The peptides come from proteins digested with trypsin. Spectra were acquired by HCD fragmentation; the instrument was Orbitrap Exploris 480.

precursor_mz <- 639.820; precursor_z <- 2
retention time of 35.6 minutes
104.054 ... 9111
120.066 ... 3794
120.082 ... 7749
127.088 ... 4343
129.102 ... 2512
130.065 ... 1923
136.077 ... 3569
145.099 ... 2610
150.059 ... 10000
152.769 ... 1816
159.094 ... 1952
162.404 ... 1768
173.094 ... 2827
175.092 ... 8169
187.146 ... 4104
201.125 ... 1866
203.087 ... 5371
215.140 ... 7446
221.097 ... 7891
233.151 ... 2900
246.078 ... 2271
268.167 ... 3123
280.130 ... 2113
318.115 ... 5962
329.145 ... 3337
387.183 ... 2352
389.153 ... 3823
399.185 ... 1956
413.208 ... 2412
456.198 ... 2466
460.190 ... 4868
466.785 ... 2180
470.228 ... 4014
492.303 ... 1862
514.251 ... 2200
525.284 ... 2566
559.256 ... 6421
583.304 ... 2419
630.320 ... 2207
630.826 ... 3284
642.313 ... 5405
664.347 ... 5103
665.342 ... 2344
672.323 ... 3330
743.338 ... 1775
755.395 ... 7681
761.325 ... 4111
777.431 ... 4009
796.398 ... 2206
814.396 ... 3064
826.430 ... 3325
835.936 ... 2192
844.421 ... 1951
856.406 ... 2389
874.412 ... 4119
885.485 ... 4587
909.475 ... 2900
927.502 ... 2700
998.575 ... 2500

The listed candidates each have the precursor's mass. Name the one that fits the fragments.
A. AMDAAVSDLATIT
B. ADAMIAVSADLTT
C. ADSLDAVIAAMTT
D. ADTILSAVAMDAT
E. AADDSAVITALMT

Choice A, AMDAAVSDLATIT.

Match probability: 0.99
Assigned peaks: 104.054 imm(M) | 175.092 a2 | 215.140 y2-H2O | 559.256 b6 | 318.115 b3 | 203.087 b2 | 460.190 b5 | 874.412 b9 | 761.325 b8 | 389.153 b4 | 120.066 y1 | 233.151 y2